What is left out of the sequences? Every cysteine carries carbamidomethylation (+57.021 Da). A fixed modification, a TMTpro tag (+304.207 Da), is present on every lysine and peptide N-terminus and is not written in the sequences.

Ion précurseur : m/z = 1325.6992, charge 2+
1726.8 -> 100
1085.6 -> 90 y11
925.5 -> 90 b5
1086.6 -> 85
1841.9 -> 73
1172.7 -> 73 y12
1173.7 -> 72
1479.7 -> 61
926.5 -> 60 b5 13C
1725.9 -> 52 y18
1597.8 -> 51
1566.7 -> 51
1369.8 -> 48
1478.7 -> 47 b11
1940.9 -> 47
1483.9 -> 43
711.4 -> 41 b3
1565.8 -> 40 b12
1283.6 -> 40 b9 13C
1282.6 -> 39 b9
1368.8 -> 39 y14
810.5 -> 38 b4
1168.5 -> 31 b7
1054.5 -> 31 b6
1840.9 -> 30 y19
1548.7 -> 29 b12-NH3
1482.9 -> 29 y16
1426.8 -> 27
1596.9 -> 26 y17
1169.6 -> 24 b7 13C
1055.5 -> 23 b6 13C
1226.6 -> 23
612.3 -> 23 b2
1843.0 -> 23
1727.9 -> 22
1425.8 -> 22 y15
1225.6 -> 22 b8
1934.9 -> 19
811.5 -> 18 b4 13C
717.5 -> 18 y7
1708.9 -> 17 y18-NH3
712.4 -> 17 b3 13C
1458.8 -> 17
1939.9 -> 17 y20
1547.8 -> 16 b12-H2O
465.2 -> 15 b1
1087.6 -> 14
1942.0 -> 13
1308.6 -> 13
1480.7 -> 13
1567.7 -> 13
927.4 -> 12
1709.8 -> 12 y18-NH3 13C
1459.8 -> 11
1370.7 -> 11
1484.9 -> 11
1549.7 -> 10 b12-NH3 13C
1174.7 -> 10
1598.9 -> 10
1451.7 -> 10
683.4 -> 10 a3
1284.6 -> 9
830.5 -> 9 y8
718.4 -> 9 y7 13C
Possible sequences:
* CFVVDENGGPVSPSAITALVASR | 0.99
Chemical formula: C109[13C]7H189N29[15N]2O37S; Calculated mass: 2649.3757 Da; Mass error: +3.1 ppm; Matched intensity: 55%; Bonds covered: 13 of 22; Source protein: Phosphomannomutase (KY5_3193c, A0A291Q924); Neutral mass: 2649.384 Da

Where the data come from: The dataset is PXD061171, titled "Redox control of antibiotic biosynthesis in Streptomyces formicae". Sample origin: Streptomyces formicae. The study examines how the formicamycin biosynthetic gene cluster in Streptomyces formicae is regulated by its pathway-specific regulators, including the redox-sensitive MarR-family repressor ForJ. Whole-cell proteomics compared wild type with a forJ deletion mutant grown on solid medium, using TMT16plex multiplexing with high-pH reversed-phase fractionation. The sample: material: whole-cell biomass; medium: SFM agar; time: 5 days growth. Enzyme used for proteolysis: trypsin. The peptide ions were fragmented by CID; the mass spectrometer was Orbitrap Eclipse. Expect fragment mass errors of up to 0.5 m/z.